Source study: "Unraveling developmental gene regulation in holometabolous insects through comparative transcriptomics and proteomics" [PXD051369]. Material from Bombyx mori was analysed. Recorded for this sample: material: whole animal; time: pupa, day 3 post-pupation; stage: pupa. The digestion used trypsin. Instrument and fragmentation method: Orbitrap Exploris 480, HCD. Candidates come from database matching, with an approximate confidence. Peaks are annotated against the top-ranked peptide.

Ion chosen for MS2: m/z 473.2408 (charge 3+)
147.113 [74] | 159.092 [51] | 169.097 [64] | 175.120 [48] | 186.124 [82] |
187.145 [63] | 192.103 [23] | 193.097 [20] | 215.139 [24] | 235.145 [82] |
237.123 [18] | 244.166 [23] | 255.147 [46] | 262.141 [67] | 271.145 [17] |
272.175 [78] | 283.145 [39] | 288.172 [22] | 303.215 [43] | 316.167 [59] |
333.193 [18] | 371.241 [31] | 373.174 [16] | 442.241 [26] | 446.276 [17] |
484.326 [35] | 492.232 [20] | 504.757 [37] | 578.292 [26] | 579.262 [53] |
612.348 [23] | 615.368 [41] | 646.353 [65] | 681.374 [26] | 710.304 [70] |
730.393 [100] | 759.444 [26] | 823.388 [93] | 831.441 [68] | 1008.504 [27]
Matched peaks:
y1 +K	147.113
y2 +D	262.141
y4 +TE	492.232
y5 +S	579.262
y6 +M	710.304
y7 +I	823.388
y8 +K(cam)	1008.504
y8 2+	504.757
y9 2+ +F	578.292
y3-H2O	373.174
a2	235.145
int FK(cam)I	446.276
Leading candidate: VYFK(cam)IMSTEDK [fairly high, 90%]
Modified residues: carbamidomethylation on K4; Chemical formula: C64H100N14O20S; Calculated mass: 1416.6959 Da; Precursor mass error: +3.3 ppm; Matched intensity: 33%; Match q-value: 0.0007; Measured neutral mass: 1416.701 Da; Stretches of unproven order: V1-Y2, T8-E9